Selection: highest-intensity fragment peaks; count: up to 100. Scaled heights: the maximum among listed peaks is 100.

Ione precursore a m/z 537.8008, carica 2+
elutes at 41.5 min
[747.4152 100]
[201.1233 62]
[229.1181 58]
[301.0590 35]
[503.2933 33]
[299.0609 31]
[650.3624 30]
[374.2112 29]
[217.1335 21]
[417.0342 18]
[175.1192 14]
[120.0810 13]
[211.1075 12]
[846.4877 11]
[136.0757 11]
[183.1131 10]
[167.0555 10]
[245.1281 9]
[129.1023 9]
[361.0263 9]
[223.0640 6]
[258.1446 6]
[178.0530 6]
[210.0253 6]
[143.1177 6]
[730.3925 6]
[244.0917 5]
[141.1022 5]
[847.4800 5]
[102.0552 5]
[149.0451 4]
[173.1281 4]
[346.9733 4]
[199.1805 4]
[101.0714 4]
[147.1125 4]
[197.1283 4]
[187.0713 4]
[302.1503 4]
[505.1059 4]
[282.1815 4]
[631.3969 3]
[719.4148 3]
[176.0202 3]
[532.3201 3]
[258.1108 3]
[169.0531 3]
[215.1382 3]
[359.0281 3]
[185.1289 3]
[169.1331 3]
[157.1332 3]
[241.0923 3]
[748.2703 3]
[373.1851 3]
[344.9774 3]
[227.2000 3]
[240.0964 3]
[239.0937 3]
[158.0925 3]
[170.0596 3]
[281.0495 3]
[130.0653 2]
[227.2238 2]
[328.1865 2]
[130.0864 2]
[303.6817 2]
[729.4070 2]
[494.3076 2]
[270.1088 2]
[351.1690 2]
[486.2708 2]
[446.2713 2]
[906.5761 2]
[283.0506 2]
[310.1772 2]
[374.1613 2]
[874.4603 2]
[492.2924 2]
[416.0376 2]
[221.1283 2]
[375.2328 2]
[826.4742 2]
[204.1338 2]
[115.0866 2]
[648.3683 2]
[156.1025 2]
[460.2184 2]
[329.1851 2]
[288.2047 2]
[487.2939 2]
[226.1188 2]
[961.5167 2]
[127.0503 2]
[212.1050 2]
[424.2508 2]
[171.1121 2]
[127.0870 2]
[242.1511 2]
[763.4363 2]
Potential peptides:
#1 EVVPFGASLR, probability 99%
Modified residues: none
Molecular formula: C49H79N13O14
Monoisotopic mass: 1073.5869 Da
Mass error: +0.1 ppm
Neutral mass: 1073.587 Da
Assignments: 175.12 is y(1), 288.20 is y(2), 375.23 is y(3), 446.27 is y(4), 503.29 is y(5), 650.36 is y(6), 747.42 is y(7), 374.21 is y(7)++, 846.49 is y(8), 229.12 is b(2), 328.19 is b(3), 158.09 is y(1)-NH3, 486.27 is y(5)-NH3, 729.41 is y(7)-H2O, 730.39 is y(7)-NH3, 211.11 is b(2)-H2O, 310.18 is b(3)-H2O, 102.06 is a(1), 201.12 is a(2), 169.13 is internal VP-CO, 197.13 is internal VP, 217.13 is internal PF-CO, 245.13 is internal PF, 302.15 is internal PFG, 373.19 is internal PFGA, 460.22 is internal PFGAS, 120.08 is imm. F

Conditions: The proteins underwent trypsin digestion. The data come from Q Exactive.